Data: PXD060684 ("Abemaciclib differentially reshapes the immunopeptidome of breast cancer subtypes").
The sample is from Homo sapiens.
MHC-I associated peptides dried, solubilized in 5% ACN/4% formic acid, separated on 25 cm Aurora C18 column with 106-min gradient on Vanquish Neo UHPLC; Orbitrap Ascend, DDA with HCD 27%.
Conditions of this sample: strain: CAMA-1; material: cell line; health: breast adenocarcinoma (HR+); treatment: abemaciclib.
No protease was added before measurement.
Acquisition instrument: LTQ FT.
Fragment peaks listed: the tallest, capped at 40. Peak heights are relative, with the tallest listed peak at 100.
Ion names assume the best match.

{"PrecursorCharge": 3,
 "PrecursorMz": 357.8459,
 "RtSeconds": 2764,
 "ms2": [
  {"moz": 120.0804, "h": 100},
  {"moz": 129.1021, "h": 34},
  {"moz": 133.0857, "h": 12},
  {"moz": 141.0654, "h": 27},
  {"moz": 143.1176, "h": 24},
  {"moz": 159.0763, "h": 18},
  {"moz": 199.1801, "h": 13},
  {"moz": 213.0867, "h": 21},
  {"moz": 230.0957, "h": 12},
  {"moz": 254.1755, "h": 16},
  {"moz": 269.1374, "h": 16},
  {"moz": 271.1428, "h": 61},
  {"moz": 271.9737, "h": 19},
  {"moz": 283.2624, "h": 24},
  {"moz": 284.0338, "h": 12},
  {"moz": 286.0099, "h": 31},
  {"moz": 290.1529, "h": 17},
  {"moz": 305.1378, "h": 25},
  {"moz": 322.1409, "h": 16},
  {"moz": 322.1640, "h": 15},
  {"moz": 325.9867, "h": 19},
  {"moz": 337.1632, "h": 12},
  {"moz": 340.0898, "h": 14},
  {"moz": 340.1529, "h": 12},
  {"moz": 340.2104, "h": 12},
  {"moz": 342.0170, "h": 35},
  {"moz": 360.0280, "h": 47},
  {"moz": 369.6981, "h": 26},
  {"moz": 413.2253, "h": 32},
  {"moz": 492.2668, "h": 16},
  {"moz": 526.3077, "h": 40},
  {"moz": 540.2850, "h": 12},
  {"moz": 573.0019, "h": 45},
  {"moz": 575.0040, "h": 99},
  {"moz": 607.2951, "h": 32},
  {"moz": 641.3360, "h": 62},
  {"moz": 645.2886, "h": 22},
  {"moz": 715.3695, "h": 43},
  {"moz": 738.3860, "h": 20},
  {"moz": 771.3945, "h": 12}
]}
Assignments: {"120.0804": "F immonium", "159.0763": "a2", "369.6981": "y6^2", "413.2253": "y3", "526.3077": "y4", "641.3360": "y5", "738.3860": "y6"}
Plausible peptides:
1. GEFPDLHRT, 99%
Modifications: none
Chemical formula: C47H70N14O15
Bond coverage: 4 of 8
From protein: TraB domain-containing protein (TRABD, Q9H4I3)
Species: Homo sapiens
Order taken from the database: G1-F3, H7-T9